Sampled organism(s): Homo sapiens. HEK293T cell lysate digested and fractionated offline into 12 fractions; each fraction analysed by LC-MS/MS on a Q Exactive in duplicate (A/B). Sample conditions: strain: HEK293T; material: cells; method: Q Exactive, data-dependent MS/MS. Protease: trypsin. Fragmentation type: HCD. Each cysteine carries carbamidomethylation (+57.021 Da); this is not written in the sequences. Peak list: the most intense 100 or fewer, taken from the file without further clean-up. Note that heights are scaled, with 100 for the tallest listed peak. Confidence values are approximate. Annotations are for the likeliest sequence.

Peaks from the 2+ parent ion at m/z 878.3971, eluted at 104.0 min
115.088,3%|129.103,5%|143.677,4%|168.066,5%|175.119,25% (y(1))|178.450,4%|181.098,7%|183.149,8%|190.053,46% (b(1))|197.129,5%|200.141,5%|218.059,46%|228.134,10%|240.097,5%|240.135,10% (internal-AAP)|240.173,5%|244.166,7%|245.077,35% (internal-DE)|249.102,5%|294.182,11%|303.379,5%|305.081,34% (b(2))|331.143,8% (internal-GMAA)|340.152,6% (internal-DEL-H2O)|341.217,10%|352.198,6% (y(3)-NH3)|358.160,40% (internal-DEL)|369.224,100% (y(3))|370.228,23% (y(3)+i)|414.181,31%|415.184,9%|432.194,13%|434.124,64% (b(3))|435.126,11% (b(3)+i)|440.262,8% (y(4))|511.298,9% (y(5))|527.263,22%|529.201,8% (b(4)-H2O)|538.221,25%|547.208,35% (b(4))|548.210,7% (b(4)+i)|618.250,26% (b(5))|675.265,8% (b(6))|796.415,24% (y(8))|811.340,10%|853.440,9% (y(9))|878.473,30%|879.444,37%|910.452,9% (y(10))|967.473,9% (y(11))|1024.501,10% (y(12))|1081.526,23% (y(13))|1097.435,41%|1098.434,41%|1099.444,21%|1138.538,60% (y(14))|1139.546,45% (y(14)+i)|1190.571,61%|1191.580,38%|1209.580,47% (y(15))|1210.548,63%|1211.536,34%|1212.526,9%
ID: [+42.0106]-M[+15.9949]DELAGGGGGGPGMAAPPR [0.99]
Chemical formula: C71H114N22O26S2
Intensity explained: 54%
Bonds covered: 15 of 18
Protein: Striatin-3 (STRN3, Q13033)
Measured neutral mass: 1754.780 Da